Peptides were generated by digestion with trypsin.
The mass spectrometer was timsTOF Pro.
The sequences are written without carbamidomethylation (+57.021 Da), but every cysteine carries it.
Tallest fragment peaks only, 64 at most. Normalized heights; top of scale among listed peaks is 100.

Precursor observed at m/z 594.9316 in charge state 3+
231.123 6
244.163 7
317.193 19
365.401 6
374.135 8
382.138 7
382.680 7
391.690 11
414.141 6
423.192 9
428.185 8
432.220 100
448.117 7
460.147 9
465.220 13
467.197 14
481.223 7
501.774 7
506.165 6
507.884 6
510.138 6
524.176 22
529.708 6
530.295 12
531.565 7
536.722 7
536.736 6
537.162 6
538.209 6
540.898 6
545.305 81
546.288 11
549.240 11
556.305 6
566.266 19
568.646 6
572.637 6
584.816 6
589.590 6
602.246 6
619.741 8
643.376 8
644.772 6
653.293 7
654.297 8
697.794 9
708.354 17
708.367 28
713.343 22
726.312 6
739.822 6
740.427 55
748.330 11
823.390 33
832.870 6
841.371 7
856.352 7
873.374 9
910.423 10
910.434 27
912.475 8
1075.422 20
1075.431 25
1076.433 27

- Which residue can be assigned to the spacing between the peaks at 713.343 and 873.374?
  Spacing 160.031 -> cysteine (C) with carbamidomethylation, residue mass 160.031.

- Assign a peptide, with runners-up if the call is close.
  TGNGHVFCSDYIDAAR (high, 99%)

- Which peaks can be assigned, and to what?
  317.193 y3+, 428.185 b8-H2O++, 432.220 y4+, 467.197 b5+, 529.708 b10-NH3++, 538.209 b10++, 545.305 y5+, 549.240 b6-NH3+, 566.266 b6+, 619.741 b11++, 708.367 y6+, 713.343 b7+, 823.390 y7+, 832.870 y15-NH3++, 841.371 y15++, 856.352 b8-NH3+, 873.374 b8+, 910.423 y8+, 1075.422 b10+, 1076.433 b10+ isotope

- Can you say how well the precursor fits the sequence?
  The mass error is -3.5 ppm, as the calculated m/z is 594.9337.

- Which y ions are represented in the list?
  y3, y4, y5, y6, y7, y8 and y15.